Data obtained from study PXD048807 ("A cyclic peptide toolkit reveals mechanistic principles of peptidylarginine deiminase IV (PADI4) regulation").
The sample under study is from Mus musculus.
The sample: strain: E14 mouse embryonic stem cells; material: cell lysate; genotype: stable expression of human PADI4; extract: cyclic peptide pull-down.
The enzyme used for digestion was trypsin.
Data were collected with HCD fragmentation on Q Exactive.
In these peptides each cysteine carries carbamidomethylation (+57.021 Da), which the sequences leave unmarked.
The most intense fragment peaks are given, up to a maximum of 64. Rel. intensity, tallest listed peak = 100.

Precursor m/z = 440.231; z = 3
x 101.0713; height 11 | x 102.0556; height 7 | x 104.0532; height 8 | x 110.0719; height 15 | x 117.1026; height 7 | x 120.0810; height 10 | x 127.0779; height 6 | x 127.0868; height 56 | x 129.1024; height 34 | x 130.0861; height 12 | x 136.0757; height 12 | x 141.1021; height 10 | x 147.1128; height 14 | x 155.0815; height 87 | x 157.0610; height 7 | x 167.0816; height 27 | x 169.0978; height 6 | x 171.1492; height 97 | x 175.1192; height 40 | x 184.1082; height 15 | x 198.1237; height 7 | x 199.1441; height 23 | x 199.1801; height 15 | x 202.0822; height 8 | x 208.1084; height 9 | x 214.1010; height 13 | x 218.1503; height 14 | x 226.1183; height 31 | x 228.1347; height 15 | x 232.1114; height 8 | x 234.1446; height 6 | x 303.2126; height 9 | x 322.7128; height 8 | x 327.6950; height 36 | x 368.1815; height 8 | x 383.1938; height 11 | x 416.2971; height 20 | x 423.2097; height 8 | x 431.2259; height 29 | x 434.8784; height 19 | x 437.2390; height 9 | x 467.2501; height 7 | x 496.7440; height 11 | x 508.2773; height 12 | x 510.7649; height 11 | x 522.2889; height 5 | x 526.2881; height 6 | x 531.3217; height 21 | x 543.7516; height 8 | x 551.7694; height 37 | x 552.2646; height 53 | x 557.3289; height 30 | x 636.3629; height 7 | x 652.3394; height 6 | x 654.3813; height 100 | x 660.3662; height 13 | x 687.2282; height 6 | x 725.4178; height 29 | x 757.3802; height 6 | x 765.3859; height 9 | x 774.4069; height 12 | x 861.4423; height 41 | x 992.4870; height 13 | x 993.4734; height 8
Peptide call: VVQMSNEDIKR, 99%
Calculated mass: 1317.6711 Da; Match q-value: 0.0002; Protein match: Ephrin type-A receptor 2 (Epha2, Q03145); Location: 937-947; Organism: Mus musculus; Observed mass: 1317.671 Da; Stretches of unproven order: none
Peak identities: 175.1192 y1 +R, 303.2126 y2 +K, 416.2971 y3 +I, 531.3217 y4 +D, 660.3662 y5 +E, 774.4069 y6 +N, 861.4423 y7 +S, 431.2259 y7++, 992.4870 y8 +M, 496.7440 y8++, 199.1441 b2 +VV, 757.3802 y6-NH3, 551.7694 y9-H2O++, 552.2646 y9-NH3++, 171.1492 a2, 101.0713 imm(Q), 102.0556 imm(E), 104.0532 imm(M)
Further peaks fit a co-eluting peptide: GPAPPLEAK, 2+, precursor 440.25. Ions: 147.1128 y1, 155.0815 b2, 218.1503 y2, 226.1183 b3, 557.3289 y5, 654.3813 y6, 725.4178 y7